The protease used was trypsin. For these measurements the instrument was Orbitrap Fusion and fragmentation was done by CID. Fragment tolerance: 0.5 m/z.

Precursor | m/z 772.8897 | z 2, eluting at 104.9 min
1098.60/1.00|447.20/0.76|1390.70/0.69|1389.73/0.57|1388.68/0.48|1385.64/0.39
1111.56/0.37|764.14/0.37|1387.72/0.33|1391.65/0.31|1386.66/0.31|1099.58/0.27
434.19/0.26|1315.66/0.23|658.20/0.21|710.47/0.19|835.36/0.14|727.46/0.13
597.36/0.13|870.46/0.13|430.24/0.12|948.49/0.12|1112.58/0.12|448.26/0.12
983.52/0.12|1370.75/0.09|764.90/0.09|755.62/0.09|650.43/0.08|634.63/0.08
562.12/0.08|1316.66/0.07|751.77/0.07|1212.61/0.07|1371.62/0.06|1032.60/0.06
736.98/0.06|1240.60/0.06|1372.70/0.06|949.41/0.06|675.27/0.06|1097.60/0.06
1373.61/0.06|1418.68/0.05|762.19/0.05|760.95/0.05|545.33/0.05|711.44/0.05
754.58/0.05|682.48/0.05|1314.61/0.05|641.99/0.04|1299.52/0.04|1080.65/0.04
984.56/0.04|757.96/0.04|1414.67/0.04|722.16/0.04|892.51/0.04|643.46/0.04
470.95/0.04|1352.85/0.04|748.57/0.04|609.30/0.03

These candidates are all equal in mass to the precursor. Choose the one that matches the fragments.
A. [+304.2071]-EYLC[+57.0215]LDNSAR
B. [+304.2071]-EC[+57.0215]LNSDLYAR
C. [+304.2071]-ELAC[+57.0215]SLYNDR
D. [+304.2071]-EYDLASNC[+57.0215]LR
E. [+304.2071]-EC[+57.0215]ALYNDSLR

Answer A: [+304.2071]-EYLC[+57.0215]LDNSAR.

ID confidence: very high
Identified fragments: y4 (447.20), y7 (835.36), y8 (948.49), y9 (1111.56), b1 (434.19), b2 (597.36), b3 (710.47), b4 (870.46), b5 (983.52), b6 (1098.60), b7 (1212.61), b8 (1299.52), b9 (1370.75), y4-NH3 (430.24), y5-NH3 (545.33), b6-H2O (1080.65), a3 (682.48), p-H2O 2+ (764.14), y4 iso1 (448.26), b3 iso1 (711.44), y8 iso1 (949.41), b5 iso1 (984.56), b6 iso1 (1099.58), y9 iso1 (1112.58), b9 iso1 (1371.62)